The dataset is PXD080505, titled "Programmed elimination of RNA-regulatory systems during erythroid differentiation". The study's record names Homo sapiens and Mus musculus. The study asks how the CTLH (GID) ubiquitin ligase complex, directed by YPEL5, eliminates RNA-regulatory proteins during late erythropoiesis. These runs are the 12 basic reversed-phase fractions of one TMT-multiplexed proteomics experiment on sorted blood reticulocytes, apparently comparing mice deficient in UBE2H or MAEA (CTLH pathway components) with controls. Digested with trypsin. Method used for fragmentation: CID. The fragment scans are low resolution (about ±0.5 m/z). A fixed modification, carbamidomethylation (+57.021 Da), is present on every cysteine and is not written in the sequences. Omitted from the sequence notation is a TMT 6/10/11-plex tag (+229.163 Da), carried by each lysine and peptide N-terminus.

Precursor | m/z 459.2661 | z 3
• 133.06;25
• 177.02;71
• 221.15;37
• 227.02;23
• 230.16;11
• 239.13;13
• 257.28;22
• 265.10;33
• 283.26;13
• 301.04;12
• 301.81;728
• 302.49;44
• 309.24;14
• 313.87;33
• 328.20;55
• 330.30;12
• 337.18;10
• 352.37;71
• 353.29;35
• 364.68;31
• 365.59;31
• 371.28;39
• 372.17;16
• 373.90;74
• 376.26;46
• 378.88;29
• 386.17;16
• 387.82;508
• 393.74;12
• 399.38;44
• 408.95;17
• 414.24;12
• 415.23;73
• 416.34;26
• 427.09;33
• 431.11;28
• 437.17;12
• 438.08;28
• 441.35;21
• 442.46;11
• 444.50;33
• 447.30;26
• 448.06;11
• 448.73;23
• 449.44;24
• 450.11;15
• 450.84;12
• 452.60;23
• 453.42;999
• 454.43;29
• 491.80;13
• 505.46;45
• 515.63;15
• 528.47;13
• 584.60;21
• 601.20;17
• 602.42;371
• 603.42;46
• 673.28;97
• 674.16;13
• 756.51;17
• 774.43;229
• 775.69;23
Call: DVASATPEK 0.98
Chemical formula: C54[13C]8H104N12[15N]2O20; Monoisotopic mass: 1374.7760 Da; Error: +0.3 ppm; Cleavages seen: 5 of 8; Protein match: Polymerase delta-interacting protein 2 (Poldip2, Q91VA6); Taxon: Mus musculus; Observed mass: 1374.776 Da; Residues whose order the peaks leave open: D1-S4
Fragment matches: b4++ = 301.81, y4++ = 352.37, y1 = 376.26, y5++ or b6++ = 387.82, parent-H2O+++ = 453.42, y2 = 505.46, y3 = 602.42, y3 13C = 603.42, b5 = 673.28, b5 13C = 674.16, b6 or y5 = 774.43